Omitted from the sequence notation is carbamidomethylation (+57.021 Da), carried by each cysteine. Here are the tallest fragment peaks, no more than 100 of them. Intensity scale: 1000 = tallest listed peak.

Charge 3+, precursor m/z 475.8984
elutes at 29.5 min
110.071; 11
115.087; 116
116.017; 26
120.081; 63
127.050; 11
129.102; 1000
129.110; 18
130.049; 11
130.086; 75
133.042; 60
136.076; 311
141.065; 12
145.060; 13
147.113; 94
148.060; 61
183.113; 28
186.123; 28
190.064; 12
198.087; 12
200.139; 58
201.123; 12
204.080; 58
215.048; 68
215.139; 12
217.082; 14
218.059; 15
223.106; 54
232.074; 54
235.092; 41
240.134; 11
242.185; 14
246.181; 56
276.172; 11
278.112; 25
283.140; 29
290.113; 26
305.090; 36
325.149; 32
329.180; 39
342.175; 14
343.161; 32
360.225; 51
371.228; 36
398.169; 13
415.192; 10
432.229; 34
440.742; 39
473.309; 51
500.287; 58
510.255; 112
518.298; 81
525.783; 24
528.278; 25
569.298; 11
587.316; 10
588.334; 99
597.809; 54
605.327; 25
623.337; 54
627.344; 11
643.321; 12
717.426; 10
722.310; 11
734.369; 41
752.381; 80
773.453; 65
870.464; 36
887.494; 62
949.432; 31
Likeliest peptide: ACGSYNGKDINVK (prob. 99%)
Mods: only the fixed ones
Monoisotopic mass: 1424.6718 Da
Error: +1.1 ppm
Intensity explained: 59%
Cleavages seen: 10 of 12
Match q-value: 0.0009
Neutral mass: 1424.673 Da
Order not fixed by the main ion series: A1-C2, G7-K8
Ions assigned: y1+ at 147.113 | y2+ at 246.181 | y3+ at 360.225 | y4+ at 473.309 | y5+ at 588.334 | y7+ at 773.453 | y8+ at 887.494 | y9++ at 525.783 | y10++ at 569.298 | y11++ at 597.809 | b2+ at 232.074 | y1-H2O+ at 129.102 | y1-NH3+ at 130.086 | y8-NH3+ at 870.464 | a2+ at 204.080 | internal CGS at 305.090 | internal DIN at 343.161 | internal NGKD at 415.192 | imm(C(cam)) at 133.042 | imm(Y) at 136.076

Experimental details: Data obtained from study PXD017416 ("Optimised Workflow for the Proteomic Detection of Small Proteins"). The sample was obtained from Bacillus subtilis subsp. subtilis str. 168. The sample: strain: 168 trp+; material: cells (intracellular proteins); extract: Lys-C digest; method: Q Exactive, HCD. Frag. method: HCD.